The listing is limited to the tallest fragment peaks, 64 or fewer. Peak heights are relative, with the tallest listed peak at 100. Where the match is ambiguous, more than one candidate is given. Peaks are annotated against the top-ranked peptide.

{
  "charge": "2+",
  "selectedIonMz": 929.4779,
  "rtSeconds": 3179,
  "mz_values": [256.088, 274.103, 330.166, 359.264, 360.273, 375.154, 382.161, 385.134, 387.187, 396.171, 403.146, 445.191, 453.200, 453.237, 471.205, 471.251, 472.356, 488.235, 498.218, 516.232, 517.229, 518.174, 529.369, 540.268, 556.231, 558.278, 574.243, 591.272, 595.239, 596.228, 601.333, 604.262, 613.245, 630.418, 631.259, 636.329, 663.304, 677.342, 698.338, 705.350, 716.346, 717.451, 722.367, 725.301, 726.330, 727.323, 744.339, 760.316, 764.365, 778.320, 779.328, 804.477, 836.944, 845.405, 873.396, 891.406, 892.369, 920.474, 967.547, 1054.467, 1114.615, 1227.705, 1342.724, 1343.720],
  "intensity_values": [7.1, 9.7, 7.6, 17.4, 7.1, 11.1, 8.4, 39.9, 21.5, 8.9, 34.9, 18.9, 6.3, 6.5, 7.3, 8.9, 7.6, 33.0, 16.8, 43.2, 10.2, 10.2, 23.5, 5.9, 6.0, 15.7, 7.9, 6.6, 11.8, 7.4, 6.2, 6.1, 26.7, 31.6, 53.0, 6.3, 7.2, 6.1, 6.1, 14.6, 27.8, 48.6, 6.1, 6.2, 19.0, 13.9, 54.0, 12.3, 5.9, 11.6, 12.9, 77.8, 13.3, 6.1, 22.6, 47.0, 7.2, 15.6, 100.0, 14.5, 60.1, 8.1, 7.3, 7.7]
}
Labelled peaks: {"y3 +LVK": 359.264, "y4 +I": 472.356, "y5 +G": 529.369, "y6 +T": 630.418, "y7 +S": 717.451, "y8 +S": 804.477, "y9 +Y": 967.547, "y10 +F": 1114.615, "y11 +L": 1227.705, "y12 +D": 1342.724, "b3 +GES": 274.103, "b4 +E": 403.146, "b5 +L": 516.232, "b6 +D": 631.259, "b7 +L": 744.339, "b8 +F": 891.406, "b9 +Y": 1054.467, "b3-H2O": 256.088, "b4-H2O": 385.134, "b5-H2O": 498.218, "b6-H2O": 613.245, "b7-H2O": 726.330, "b8-H2O": 873.396, "a4": 375.154, "a5": 488.235, "a7": 716.346, "precursor-H2O^2+": 920.474, "internal SEL": 330.166, "internal SELD": 445.191, "y12 isotope": 1343.720}
Proposed peptides:
1) GESELDLFYSSTGILVK 99%
Modifications: none; Explained intensity: 75%; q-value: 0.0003; Neutral mass: 1856.941 Da; Order taken from the database: G1-S3, L15-K17

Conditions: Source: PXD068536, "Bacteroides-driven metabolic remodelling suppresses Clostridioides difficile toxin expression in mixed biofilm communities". Sample species: Phocaeicola dorei CL02T00C15. The study asks how Bacteroides species change Clostridioides difficile toxin expression in mixed biofilms. Proteomics compares Phocaeicola (Bacteroides) dorei biofilms grown alone with biofilms co-cultured with C. difficile, three biological replicates each. Conditions of this sample: strain: CL02T00C15; medium: SAB+ broth. For digestion, trypsin was used. Mass spectrometer: timsTOF Pro.